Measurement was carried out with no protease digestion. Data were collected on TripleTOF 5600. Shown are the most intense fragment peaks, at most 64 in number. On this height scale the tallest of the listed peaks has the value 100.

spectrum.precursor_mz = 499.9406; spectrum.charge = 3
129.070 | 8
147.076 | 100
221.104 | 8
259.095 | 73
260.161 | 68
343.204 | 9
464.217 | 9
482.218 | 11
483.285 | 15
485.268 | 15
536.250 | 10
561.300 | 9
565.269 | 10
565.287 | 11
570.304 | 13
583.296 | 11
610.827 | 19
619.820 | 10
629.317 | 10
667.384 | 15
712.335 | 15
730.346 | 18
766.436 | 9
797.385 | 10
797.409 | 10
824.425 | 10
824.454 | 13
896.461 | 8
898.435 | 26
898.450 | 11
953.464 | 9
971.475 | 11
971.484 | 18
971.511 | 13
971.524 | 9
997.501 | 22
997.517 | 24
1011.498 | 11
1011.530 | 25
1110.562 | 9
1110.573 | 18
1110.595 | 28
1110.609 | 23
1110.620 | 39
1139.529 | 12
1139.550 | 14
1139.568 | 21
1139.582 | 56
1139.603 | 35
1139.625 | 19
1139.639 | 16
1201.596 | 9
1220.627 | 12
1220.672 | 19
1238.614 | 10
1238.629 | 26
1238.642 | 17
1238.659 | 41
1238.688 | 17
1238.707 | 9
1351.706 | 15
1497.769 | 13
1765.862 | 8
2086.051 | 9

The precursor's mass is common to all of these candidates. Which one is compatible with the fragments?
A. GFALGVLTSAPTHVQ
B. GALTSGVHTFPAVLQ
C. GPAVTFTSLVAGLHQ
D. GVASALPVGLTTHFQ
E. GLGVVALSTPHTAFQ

Answer: B (GALTSGVHTFPAVLQ). Ion types: b and y; matched: 2 for A, 12 for B, 3 for C, 2 for D and 2 for E.

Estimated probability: 0.99
Assignments: 147.08 = y1, 260.16 = y2, 1011.53 = y9, 129.07 = b2, 343.20 = b4, 824.43 = b9, 971.48 = b10, 1139.58 = b12, 570.30 = b12 2+, 1238.66 = b13, 619.82 = b13 2+, 1351.71 = b14, 953.46 = b10-H2O, 561.30 = b12-H2O 2+, 1220.63 = b13-H2O, 610.83 = b13-H2O 2+, 667.38 = b14-H2O 2+